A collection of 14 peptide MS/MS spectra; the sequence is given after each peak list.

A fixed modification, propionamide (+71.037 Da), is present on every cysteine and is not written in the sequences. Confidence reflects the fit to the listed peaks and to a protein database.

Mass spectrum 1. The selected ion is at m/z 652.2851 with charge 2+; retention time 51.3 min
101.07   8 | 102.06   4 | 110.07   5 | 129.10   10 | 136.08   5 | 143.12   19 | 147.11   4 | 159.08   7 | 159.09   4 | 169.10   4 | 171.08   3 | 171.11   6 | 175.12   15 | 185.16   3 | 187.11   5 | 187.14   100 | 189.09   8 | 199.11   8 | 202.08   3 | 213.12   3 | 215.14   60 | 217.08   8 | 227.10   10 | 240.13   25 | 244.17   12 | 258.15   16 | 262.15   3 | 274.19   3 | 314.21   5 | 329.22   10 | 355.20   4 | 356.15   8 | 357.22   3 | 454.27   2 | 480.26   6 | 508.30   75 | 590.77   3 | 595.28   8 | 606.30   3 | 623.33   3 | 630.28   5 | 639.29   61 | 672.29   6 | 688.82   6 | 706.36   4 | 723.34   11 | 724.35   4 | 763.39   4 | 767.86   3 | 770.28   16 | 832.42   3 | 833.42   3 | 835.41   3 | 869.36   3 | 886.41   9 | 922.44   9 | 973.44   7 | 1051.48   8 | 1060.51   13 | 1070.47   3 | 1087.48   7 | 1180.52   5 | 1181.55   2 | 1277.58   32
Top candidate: SENSYQDAFSR
Chance of being right: 90%
Annotation: 175.12 [y1], 262.15 [y2], 480.26 [y4], 595.28 [y5], 723.34 [y6], 886.41 [y7], 973.44 [y8], 1087.48 [y9], 217.08 [b2], 189.09 [a2], 101.07 [Q immonium], 102.06 [E immonium], 136.08 [Y immonium]

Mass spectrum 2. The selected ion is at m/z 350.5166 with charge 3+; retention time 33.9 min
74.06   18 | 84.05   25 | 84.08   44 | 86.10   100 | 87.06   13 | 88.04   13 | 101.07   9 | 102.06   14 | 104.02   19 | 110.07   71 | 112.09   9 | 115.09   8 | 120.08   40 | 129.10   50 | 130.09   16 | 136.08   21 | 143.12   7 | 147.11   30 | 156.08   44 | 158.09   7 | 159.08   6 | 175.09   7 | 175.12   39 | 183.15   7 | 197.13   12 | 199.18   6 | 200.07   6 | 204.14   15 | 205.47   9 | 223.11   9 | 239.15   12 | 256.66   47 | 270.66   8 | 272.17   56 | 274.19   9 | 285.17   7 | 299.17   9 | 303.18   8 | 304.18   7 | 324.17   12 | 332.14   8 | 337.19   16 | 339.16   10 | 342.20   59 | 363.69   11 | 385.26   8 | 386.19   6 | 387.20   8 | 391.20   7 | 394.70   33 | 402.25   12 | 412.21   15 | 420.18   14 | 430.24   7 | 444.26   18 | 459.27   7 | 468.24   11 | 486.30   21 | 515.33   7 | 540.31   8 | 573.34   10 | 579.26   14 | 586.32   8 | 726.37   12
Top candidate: FRVHGEPAH
Chance of being right: 98%
Annotation: 156.08 [y1], 324.17 [y3], 304.18 [b2], 540.31 [b4], 270.66 [b4^2], 299.17 [b5^2], 726.37 [b6], 363.69 [b6^2], 412.21 [b7^2], 84.05 [E-H2O immonium], 102.06 [E immonium], 110.07 [H immonium], 112.09 [R-NH3 immonium], 120.08 [F immonium]

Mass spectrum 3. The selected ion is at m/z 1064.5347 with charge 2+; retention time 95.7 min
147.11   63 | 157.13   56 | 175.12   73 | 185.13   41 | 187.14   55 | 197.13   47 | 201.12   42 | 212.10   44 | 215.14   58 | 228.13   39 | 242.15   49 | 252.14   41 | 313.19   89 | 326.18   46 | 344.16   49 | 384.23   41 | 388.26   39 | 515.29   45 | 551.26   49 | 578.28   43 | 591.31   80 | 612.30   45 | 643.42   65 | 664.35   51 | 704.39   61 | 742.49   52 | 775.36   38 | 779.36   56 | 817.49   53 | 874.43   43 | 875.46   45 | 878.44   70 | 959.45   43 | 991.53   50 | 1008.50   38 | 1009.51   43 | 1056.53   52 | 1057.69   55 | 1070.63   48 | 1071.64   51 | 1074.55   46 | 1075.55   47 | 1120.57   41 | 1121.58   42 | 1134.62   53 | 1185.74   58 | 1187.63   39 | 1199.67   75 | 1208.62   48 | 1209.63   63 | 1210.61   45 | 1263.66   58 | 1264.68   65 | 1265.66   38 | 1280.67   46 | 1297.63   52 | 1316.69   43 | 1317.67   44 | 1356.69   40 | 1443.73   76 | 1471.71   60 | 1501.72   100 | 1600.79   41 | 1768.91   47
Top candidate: TNQLAVGFSDGYLALWNMK
Chance of being right: 90%
Annotation: 147.11 [y1], 578.28 [y4], 1210.61 [y10], 1297.63 [y11], 1501.72 [y13], 1600.79 [y14], 344.16 [b3]

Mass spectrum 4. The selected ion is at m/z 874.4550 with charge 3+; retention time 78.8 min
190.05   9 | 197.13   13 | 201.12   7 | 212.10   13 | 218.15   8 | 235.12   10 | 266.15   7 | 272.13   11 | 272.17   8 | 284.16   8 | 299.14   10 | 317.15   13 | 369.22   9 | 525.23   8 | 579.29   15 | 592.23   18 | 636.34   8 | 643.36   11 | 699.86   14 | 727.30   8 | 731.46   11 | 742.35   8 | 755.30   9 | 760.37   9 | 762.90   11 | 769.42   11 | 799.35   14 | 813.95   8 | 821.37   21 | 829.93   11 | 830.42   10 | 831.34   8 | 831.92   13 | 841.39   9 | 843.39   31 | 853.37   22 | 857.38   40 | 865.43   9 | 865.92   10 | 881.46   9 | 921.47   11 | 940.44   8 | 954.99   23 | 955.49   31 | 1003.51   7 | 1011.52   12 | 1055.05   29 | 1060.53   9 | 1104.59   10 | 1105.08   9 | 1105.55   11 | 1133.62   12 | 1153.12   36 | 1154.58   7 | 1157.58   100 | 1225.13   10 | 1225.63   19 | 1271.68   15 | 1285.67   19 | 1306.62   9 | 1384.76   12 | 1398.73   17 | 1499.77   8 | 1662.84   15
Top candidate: ATGSPVSIFVYDVKPGAEEQTQVAK
Chance of being right: 99%
Annotation: 218.15 [y2], 1003.51 [y9], 1060.53 [y10], 1157.58 [y11], 579.29 [y11^2], 1285.67 [y12], 1384.76 [y13], 1499.77 [y14], 1662.84 [y15], 831.92 [y15^2], 881.46 [y16^2], 954.99 [y17^2], 1011.52 [y18^2], 1055.05 [y19^2], 1104.59 [y20^2], 1153.12 [y21^2], 1225.13 [y23^2], 317.15 [b4], 201.12 [y2-NH3], 212.10 [b3-H2O], 299.14 [b4-H2O], 197.13 [int PV], 266.15 [int SPV-H2O], 284.16 [int SPV], 525.23 [int FVYD], 955.49 [y17^2 13C], 1225.63 [y23^2 13C]

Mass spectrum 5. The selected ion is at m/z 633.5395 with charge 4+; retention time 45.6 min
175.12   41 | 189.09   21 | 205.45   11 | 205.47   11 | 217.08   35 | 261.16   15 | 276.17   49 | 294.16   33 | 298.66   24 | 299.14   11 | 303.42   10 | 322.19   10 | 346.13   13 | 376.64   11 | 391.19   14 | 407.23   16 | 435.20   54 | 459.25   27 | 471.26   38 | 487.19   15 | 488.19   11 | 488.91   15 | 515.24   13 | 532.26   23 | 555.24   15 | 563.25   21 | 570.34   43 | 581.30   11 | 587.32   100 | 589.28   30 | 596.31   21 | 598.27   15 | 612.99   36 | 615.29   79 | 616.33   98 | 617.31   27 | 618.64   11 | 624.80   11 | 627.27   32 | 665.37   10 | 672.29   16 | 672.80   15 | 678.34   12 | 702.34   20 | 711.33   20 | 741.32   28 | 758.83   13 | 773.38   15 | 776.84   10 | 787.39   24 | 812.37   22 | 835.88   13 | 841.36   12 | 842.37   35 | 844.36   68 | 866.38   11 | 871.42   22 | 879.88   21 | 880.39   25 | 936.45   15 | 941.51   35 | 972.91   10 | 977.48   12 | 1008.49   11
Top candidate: HM[+15.9949]NHSEPRPGLGADGDAADPVDTR
Chance of being right: 90%
Annotation: 175.12 [y1], 276.17 [y2], 391.19 [y3], 587.32 [y5], 294.16 [y5^2], 702.34 [y6], 773.38 [y7], 376.64 [b6^2], 844.36 [b16^2], 563.25 [b16^3], 879.88 [b17^2], 972.91 [b19^2]

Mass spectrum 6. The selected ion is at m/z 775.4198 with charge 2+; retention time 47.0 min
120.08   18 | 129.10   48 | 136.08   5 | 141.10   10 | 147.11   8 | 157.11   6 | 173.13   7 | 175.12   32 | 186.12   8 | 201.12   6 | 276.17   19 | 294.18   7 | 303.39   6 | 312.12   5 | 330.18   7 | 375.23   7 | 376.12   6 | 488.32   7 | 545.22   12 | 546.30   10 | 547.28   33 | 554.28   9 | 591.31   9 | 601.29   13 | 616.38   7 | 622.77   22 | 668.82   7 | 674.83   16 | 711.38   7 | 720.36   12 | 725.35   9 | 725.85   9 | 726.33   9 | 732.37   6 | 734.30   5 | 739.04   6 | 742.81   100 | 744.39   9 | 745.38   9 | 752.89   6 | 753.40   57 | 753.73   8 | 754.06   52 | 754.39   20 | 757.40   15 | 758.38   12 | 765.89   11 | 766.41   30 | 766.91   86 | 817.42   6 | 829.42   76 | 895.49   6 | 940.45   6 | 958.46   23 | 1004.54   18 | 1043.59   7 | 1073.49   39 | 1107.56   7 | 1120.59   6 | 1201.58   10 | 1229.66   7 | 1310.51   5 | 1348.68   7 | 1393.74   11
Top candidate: RATTGTQTLLSSGTR
Chance of being right: 90%
Annotation: 175.12 [y1], 276.17 [y2], 1120.59 [y11], 1393.74 [y14], 817.42 [b8], 1043.59 [b10], 157.11 [y1-H2O], 766.41 [prec-H2O^2], 766.91 [prec-NH3^2]

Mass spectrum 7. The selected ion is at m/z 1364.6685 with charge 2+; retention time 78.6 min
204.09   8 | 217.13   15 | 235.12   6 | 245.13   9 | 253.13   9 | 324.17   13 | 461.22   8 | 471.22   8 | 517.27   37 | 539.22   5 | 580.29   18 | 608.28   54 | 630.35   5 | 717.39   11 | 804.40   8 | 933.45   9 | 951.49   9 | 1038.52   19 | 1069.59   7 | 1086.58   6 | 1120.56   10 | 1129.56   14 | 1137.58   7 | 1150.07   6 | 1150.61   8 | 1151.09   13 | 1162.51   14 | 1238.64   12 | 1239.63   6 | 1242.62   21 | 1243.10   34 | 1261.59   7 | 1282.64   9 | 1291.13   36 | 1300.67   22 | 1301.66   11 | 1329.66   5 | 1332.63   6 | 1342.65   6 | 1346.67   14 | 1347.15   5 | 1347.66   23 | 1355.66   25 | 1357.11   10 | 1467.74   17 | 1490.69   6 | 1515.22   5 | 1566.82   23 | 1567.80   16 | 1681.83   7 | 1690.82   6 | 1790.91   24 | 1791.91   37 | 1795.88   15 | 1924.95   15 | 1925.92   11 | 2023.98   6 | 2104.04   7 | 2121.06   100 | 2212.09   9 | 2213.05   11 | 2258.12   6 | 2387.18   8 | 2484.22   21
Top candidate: FPPEHPVENDVTQTVSSFSLPASSR
Chance of being right: 99%
Annotation: 517.27 [y5], 630.35 [y6], 717.39 [y7], 951.49 [y9], 1038.52 [y10], 1137.58 [y11], 1238.64 [y12], 1467.74 [y14], 1566.82 [y15], 1681.83 [y16], 1795.88 [y17], 1924.95 [y18], 2023.98 [y19], 2121.06 [y20], 2258.12 [y21], 1129.56 [y21^2], 2387.18 [y22], 2484.22 [y23], 1242.62 [y23^2], 1291.13 [y24^2], 245.13 [b2], 471.22 [b4], 608.28 [b5], 804.40 [b7], 933.45 [b8], 1162.51 [b10], 1261.59 [b11], 1490.69 [b13], 1690.82 [b15], 2212.09 [b20], 1120.56 [y11-NH3], 2104.04 [y20-NH3], 1282.64 [y24-NH3^2], 324.17 [b3-H2O], 217.13 [a2], 580.29 [a5], 1355.66 [prec-H2O^2], 235.12 [int HP], 461.22 [int PPEH]

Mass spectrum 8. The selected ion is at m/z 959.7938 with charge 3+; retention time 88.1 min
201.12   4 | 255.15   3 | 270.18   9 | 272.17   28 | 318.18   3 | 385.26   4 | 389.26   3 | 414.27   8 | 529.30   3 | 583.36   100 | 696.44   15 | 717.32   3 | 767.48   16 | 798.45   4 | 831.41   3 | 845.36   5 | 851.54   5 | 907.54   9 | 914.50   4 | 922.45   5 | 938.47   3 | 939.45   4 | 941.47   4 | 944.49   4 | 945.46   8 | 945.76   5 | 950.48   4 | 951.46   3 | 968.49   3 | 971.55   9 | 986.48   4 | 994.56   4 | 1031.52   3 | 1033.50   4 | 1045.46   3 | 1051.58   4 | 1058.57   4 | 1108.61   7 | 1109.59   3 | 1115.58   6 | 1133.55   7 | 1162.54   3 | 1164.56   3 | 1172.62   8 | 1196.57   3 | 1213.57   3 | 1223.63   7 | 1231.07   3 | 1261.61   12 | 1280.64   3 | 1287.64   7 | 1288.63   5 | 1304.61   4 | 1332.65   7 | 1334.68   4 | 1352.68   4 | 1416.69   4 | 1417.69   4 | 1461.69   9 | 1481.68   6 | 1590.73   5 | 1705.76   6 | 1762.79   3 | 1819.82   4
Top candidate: VGLFAEMTHFQAEEDGGSGM[+15.9949]ALPTLPR
Chance of being right: 99%
Annotation: 272.17 [y2], 385.26 [y3], 583.36 [y5], 696.44 [y6], 767.48 [y7], 914.50 [y8], 971.55 [y9], 1058.57 [y10], 1115.58 [y11], 1172.62 [y12], 1287.64 [y13], 1416.69 [y14], 1231.07 [y23^2], 1304.61 [y24^2], 270.18 [b3], 986.48 [b9], 1133.55 [b10], 1261.61 [b11], 1332.65 [b12], 1461.69 [b13], 1590.73 [b14], 1705.76 [b15], 1762.79 [b16], 1819.82 [b17], 255.15 [y2-NH3], 907.54 [y9-CH4SO], 1108.61 [y12-CH4SO], 1352.68 [y14-CH4SO], 831.41 [b8-H2O], 318.18 [int GLF], 1417.69 [y14 13C]

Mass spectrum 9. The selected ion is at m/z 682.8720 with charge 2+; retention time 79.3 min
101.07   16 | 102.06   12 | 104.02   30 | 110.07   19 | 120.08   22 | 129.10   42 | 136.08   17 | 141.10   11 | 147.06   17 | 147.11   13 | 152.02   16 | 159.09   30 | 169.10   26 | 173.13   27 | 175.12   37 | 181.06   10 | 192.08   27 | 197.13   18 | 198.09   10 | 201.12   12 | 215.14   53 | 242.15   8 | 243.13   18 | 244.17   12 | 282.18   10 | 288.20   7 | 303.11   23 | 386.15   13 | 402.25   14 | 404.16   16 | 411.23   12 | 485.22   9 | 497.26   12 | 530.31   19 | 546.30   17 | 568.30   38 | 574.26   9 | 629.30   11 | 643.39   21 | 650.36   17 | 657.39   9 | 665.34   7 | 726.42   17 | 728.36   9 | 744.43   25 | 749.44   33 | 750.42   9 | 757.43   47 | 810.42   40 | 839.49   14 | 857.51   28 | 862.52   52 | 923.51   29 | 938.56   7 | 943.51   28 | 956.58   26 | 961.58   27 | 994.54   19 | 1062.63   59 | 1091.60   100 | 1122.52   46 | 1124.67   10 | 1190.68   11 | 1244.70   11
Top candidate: CQTVIVQSFLR
Chance of being right: 99%
Annotation: 175.12 [y1], 288.20 [y2], 650.36 [y5], 749.44 [y6], 862.52 [y7], 961.58 [y8], 1062.63 [y9], 1190.68 [y10], 303.11 [b2], 404.16 [b3], 386.15 [b3-H2O], 485.22 [b4-H2O], 147.06 [a1], 101.07 [Q immonium], 120.08 [F immonium]

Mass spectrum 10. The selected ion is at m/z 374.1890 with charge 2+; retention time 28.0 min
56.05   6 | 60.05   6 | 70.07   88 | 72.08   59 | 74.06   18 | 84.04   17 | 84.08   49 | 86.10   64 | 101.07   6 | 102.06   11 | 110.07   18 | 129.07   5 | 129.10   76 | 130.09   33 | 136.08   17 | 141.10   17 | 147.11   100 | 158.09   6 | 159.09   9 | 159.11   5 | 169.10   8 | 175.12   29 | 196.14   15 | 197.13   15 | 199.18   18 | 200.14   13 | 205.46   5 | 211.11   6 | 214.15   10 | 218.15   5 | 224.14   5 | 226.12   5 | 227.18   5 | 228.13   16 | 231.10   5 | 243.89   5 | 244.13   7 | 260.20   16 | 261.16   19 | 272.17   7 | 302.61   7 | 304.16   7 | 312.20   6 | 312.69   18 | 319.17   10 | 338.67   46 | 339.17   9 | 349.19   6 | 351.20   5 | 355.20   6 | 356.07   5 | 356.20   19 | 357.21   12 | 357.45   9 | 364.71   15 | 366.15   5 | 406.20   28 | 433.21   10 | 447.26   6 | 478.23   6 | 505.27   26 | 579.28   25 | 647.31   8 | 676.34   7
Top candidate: APTEMAK
Chance of being right: 99%
Annotation: 147.11 [y1], 218.15 [y2], 349.19 [y3], 478.23 [y4], 579.28 [y5], 676.34 [y6], 338.67 [y6^2], 169.10 [b2], 129.10 [y1-H2O], 130.09 [y1-NH3], 200.14 [y2-H2O], 141.10 [a2], 70.07 [P immonium], 74.06 [T immonium], 84.04 [E-H2O immonium], 84.08 [K-NH3 immonium], 102.06 [E immonium]

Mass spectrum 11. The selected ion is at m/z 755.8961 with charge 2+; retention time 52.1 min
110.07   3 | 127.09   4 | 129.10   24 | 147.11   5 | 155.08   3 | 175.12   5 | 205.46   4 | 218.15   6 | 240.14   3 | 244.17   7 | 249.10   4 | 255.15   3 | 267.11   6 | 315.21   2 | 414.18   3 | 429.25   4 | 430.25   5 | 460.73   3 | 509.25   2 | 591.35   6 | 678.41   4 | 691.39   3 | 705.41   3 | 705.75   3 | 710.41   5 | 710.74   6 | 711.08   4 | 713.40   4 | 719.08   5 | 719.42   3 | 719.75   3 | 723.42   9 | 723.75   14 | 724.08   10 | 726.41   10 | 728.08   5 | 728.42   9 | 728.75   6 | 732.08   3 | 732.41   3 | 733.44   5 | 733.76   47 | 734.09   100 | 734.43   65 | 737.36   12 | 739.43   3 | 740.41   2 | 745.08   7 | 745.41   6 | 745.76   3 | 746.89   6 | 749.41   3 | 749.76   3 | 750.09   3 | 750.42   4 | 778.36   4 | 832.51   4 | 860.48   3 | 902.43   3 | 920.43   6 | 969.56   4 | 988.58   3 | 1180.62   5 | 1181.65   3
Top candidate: EHFQHVAAPYIAK
Chance of being right: 90%
Annotation: 147.11 [y1], 218.15 [y2], 591.35 [y5], 733.44 [y7], 832.51 [y8], 969.56 [y9], 691.39 [y12^2], 267.11 [b2], 414.18 [b3], 778.36 [b6], 920.43 [b8], 460.73 [b8^2], 509.25 [b9^2], 129.10 [y1-H2O], 249.10 [b2-H2O], 902.43 [b8-H2O], 746.89 [prec-H2O^2], 110.07 [H immonium]

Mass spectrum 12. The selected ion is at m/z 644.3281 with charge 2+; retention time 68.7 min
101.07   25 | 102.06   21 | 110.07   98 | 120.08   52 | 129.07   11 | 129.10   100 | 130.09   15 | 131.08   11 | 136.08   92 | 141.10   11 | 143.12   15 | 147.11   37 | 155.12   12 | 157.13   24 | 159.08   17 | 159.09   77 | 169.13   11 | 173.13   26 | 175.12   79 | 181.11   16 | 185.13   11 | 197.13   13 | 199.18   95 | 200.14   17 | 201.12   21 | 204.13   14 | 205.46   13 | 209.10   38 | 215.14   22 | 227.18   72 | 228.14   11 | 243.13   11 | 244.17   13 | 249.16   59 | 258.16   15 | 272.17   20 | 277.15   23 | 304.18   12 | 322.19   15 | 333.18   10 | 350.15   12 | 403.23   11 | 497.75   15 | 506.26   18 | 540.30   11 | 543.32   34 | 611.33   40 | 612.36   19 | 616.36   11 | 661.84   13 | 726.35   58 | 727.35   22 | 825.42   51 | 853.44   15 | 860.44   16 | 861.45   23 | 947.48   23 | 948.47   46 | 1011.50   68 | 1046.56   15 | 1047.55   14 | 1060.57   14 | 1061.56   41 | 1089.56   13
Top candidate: IYWVDAHLDR
Chance of being right: 99%
Annotation: 175.12 [y1], 403.23 [y3], 540.30 [y4], 611.33 [y5], 726.35 [y6], 825.42 [y7], 1011.50 [y8], 506.26 [y8^2], 277.15 [b2], 497.75 [y8-NH3^2], 249.16 [a2], 110.07 [H immonium], 136.08 [Y immonium], 159.09 [W immonium]

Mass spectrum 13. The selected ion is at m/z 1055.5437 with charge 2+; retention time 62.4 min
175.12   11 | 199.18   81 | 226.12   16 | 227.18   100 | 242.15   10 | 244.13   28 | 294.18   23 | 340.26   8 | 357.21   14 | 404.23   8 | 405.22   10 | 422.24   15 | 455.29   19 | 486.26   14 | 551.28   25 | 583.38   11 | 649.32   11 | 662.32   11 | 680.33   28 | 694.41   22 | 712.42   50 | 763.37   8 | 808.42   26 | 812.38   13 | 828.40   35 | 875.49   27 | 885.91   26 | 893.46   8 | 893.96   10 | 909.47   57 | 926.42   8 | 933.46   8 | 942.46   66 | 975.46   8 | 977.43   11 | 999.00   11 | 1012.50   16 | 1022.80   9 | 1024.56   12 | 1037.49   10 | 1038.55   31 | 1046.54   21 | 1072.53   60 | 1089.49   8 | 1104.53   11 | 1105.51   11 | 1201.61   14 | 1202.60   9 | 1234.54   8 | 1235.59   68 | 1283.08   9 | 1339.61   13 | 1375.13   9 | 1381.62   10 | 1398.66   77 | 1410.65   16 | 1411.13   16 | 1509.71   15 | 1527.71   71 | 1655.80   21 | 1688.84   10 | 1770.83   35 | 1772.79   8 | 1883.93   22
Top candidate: IIIDKEYYYTKEEQFK
Chance of being right: 99%
Annotation: 294.18 [y2], 422.24 [y3], 551.28 [y4], 680.33 [y5], 808.42 [y6], 909.47 [y7], 1072.53 [y8], 1235.59 [y9], 1398.66 [y10], 1527.71 [y11], 1655.80 [y12], 828.40 [y12^2], 1770.83 [y13], 885.91 [y13^2], 942.46 [y14^2], 999.00 [y15^2], 227.18 [b2], 340.26 [b3], 455.29 [b4], 583.38 [b5], 712.42 [b6], 875.49 [b7], 1038.55 [b8], 1201.61 [b9], 1688.84 [b13], 404.23 [y3-H2O], 405.22 [y3-NH3], 662.32 [y5-H2O], 1381.62 [y10-NH3], 933.46 [y14-H2O^2], 694.41 [b6-H2O], 199.18 [a2], 1046.54 [prec-H2O^2], 244.13 [int DK], 357.21 [int IDK], 486.26 [int IDKE]

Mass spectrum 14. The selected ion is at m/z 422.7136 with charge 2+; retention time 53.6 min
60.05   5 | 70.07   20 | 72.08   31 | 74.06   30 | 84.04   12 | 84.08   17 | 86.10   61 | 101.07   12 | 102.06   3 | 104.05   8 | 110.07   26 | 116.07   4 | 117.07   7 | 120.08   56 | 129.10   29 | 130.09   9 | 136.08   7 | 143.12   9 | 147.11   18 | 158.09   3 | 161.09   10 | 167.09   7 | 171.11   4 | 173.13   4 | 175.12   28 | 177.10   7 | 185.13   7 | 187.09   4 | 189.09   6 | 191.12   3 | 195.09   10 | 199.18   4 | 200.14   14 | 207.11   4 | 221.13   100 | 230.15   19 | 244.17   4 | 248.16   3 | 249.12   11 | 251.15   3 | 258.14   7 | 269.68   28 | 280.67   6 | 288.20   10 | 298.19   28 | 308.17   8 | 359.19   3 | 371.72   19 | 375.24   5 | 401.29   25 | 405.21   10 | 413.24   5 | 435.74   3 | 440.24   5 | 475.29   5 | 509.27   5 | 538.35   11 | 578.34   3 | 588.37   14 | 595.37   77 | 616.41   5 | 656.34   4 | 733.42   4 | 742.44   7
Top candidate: TSFSFQK
Chance of being right: 85%
Annotation: 147.11 [y1], 509.27 [y4], 656.34 [y5], 189.09 [b2], 129.10 [y1-H2O], 130.09 [y1-NH3], 258.14 [y2-NH3], 405.21 [y3-NH3], 74.06 [a1], 161.09 [a2], 60.05 [S immonium], 84.04 [Q-NH3 immonium], 84.08 [K-NH3 immonium], 101.07 [Q immonium], 120.08 [F immonium]

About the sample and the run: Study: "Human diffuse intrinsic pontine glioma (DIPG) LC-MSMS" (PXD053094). The sample was prepared from Homo sapiens. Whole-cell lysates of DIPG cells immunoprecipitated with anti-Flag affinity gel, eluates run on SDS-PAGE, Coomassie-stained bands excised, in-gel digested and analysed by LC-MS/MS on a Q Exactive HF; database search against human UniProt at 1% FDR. Enzyme used for proteolysis: trypsin. Setup: Q Exactive HF, HCD.